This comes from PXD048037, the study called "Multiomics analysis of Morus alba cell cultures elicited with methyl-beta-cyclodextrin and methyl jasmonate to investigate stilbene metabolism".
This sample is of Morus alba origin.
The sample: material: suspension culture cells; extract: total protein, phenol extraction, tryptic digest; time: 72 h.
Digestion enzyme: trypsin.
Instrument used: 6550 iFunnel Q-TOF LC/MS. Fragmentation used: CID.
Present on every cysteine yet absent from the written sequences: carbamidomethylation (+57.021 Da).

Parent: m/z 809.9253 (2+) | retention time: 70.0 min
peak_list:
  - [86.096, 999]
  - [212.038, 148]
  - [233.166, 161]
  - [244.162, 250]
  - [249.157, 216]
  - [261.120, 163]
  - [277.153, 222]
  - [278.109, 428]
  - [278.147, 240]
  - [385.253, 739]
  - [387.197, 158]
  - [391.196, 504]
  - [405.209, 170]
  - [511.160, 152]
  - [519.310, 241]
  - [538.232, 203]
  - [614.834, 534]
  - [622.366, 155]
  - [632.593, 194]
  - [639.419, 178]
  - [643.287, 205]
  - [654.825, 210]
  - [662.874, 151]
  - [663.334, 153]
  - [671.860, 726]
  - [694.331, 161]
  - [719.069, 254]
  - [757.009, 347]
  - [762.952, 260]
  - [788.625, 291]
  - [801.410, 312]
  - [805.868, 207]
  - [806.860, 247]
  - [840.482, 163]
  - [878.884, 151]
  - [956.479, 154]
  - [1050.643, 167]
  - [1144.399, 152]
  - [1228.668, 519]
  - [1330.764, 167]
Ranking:
1. LYNPYQDLQVPIR (confidence 90%)
PTMs: none; Theoretical neutral mass: 1617.8515 Da; Error: -9.5 ppm; Share of listed intensity explained: 46%; Backbone bonds with an ion: 4 of 12; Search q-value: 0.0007; Observed mass: 1617.836 Da; Stretches of unproven order: L1-Y2, P4-Q6, D7-V10, P11-R13
What each peak is:
385.25	y3
840.48	y7
1228.67	y10
614.83	y10^2
671.86	y11^2
277.15	b2
391.20	b3
249.16	a2
801.41	prec-NH3^2
261.12	int. PY
86.10	immonium L/I